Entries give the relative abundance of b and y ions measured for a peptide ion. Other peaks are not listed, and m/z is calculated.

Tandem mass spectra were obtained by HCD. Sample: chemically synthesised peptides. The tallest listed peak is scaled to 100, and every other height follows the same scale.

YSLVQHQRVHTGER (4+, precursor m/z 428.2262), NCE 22
175.1190	1	y1
231.6190	1	y4++
251.1026	7	b2
300.1484	1	y5++
304.1616	1	y2
328.1774	1	y8+++
349.6826	1	y6++
361.1830	1	y3
364.1867	1	b3
364.6899	1	b6++
373.8637	1	y9+++
416.5499	4	y10+++
416.8914	3	b10+++
427.7332	6	y7++
428.7192	32	b7++
449.5727	16	y11+++
450.5739	1	b11+++
462.2307	2	y4
463.2551	1	b4
487.2674	61	y12+++
491.7625	4	y8++
516.2781	100	y13+++
556.3040	1	b9++
560.2919	5	y9++
599.2896	1	y5
624.3212	5	y10++
624.8334	3	b10++
673.8555	3	y11++
675.3573	1	b11++
698.3580	1	y6

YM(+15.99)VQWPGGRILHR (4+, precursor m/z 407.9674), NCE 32
175.1190	23	y1
302.5191	9	y8+++
311.1060	26	b2
312.1779	3	y2
376.2379	2	y6++
404.7487	34	y7++
410.1744	12	b3
425.2619	3	y3
453.2750	100	y8++
538.2330	6	b4
538.3460	3	y4
546.3147	5	y9++
610.3440	1	y10++
724.3123	1	b5

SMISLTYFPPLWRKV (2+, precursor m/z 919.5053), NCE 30
219.0798	22	b2
332.1638	11	b3
419.1959	10	b4
448.2793	5	y7++
633.3276	5	b6
895.5512	100	y7
1042.6196	31	y8
1205.6830	27	y9
1306.7307	35	y10
1419.8147	6	y11
1506.8468	8	y12

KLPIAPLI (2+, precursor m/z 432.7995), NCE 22
132.1019	54	y1
242.1863	16	b2
245.1860	15	y2
262.1837	2	b5++
310.7101	60	b6++
339.2391	2	b3
342.2387	58	y3
367.2522	4	b7++
413.2758	19	y4
452.3231	13	b4
523.3602	88	b5
526.3599	1	y5
620.4130	17	b6
623.4127	27	y6
733.4971	100	b7
736.4968	1	y7

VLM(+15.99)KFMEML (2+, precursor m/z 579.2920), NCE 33
132.1019	100	y1
213.1598	58	b2
263.1424	47	y2
360.1952	14	b3
635.3585	20	b5
766.3990	21	b6
798.3889	19	y6
895.4416	60	b7
945.4243	36	y7
1026.4821	10	b8
1058.5083	11	y8

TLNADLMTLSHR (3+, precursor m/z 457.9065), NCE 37
175.1190	61	y1
200.1086	2	y3++
215.1390	25	b2
307.1745	2	y5++
312.1779	16	y2
329.1819	5	b3
372.6947	3	y6++
399.2099	60	y3
400.2191	12	b4
512.2939	41	y4
515.2460	6	b5
522.2687	4	y9++
613.3416	100	y5
744.3821	70	y6
857.4662	28	y7
972.4931	29	y8
973.5023	17	b9
1043.5303	3	y9

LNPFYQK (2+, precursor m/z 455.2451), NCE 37
147.1128	100	y1
228.1343	62	b2
275.1714	30	y2
341.6816	21	y5++
438.2347	66	y3
585.3031	34	y4
682.3559	76	y5

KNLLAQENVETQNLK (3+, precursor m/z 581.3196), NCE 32
147.1128	14	y1
243.1452	8	b2
260.1969	10	y2
270.6788	6	b5++
302.1767	2	y5++
334.7081	4	b6++
356.2292	21	b3
374.2398	27	y3
399.2294	4	b7++
456.2509	3	b8++
469.3133	45	b4
502.2984	14	y4
505.7851	8	b9++
540.3504	48	b5
570.3064	1	b10++
603.3461	83	y5
620.8303	1	b11++
668.4090	29	b6
732.3887	100	y6
797.4516	19	b7
831.4570	25	y7
911.4945	28	b8
945.5000	14	y8
1010.5629	4	b9
1074.5426	6	y9

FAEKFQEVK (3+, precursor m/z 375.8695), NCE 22
147.1128	6	y1
219.1128	10	b2
246.1812	10	y2
325.6790	1	y5++
348.1554	1	b3
375.2238	10	y3
389.7265	11	y6++
440.7136	1	b7++
454.2478	34	y7++
476.2504	1	b4
489.7664	100	y8++
503.2824	2	y4
650.3508	10	y5
778.4457	4	y6
880.4199	1	b7

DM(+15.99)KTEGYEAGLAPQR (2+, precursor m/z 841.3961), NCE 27
175.1190	19	y1
263.0696	42	b2
303.1775	3	y2
391.1646	24	b3
400.2303	97	y3
471.2674	57	y4
492.2122	27	b4
584.3515	9	y5
621.2549	24	b5
641.3729	41	y6
678.2763	5	b6
710.3650	90	y13++
712.4100	46	y7
783.8827	100	y14++
970.3823	6	b8
1004.5160	20	y9
1041.4193	6	b9
1061.5375	77	y10
1098.4408	2	b10
1190.5801	49	y11
1211.5249	6	b11
1282.5620	11	b12
1291.6277	53	y12
1419.7227	3	y13

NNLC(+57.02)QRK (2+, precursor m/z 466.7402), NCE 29
147.1128	13	y1
229.0931	75	b2
296.1552	4	y4++
303.2139	12	y2
342.1772	25	b3
352.6972	21	y5++
409.7187	53	y6++
431.2725	22	y3
591.3032	100	y4
704.3872	87	y5
818.4301	9	y6